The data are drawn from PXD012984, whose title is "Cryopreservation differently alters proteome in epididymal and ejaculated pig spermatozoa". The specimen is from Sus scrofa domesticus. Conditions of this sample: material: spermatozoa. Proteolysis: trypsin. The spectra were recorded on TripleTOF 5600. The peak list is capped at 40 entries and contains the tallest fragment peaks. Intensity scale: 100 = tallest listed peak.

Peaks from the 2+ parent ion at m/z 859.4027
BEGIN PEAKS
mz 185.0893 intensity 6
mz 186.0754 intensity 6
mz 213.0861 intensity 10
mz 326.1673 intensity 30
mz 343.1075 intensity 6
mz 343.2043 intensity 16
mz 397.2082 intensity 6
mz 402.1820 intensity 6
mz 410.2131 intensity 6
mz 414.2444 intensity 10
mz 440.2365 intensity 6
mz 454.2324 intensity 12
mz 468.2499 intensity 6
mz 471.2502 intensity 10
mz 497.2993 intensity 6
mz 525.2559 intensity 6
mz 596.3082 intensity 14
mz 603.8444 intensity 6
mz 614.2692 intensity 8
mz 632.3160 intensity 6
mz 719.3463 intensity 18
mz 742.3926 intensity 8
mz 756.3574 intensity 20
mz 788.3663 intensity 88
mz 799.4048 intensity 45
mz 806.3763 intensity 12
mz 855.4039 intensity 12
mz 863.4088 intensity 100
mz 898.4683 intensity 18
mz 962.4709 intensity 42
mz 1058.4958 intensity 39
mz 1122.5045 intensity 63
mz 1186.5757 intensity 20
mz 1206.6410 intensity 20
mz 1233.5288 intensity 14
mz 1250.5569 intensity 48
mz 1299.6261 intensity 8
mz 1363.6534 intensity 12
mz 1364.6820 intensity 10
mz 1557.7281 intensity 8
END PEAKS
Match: AAPDLQC[Carbamidomethyl]VGSSAM[Oxidation]APAR (confidence 0.99)
Mods: carbamidomethylation on C7 and oxidation on M13; Formula: C69H116N22O25S2; Theoretical neutral mass: 1716.7923 Da; Error: -0.9 ppm; Intensity explained: 72%; Backbone bonds with an ion: 11 of 16; Neutral mass: 1716.791 Da; Stretches of unproven order: P3-D4, A12-M13, P15-R17
Annotation: [(863.41, "y_9"), (788.37, "y_15++"), (1122.50, "y_11"), (1250.56, "y_12"), (799.40, "y_9-CH4SO"), (962.47, "y_10"), (898.47, "y_10-CH4SO"), (719.35, "y_7"), (343.20, "y_3"), (596.31, "b_6"), (1233.53, "y_12-NH3"), (1363.65, "y_13"), (454.23, "internal PDLQ"), (806.38, "y_8"), (855.40, "b_8"), (213.09, "internal PD"), (414.24, "y_4"), (1557.73, "y_15-H2O"), (397.21, "internal APDL"), (402.18, "internal LQC[Carbamidomethyl]"), (468.25, "b_5"), (632.32, "y_6")]